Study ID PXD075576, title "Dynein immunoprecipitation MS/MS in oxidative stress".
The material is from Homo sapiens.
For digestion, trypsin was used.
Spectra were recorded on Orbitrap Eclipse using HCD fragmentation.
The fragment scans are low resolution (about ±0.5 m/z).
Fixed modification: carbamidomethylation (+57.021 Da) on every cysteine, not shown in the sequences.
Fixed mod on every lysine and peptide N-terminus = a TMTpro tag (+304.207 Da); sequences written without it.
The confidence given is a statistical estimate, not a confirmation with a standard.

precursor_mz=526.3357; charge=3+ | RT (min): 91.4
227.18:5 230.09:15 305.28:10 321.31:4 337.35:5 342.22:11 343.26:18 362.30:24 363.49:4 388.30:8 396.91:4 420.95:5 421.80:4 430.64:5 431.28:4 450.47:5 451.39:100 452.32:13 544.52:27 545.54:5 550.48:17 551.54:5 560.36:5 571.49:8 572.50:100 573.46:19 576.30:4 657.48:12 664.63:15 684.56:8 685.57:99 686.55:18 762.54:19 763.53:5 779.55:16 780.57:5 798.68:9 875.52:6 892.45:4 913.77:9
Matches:
1) GPILLDNVK - 0.99
Modifications: only the fixed ones; Molecular formula: C60[13C]14H127N13[15N]4O19; Protein: Scavenger receptor cysteine-rich domain-containing group B protein (SSC4D, Q8WTU2); Protein's organism: Homo sapiens; Neutral mass: 1575.985 Da
Explained peaks: 451.39 (y1+) | 550.48 (y2+) | 664.63 (y3+) | 779.55 (y4+) | 362.30 (b1+) | 572.50 (b3+) | 685.57 (b4+) | 343.26 (b4++) | 798.68 (b5+) | 913.77 (b6+) | 762.54 (y4-NH3+) | 544.52 (a3+) | 363.49 (b1+ iso1) | 452.32 (y1+ iso1) | 551.54 (y2+ iso1) | 573.46 (b3+ iso1) | 686.55 (b4+ iso1) | 763.53 (y4-NH3+ iso1) | 780.57 (y4+ iso1)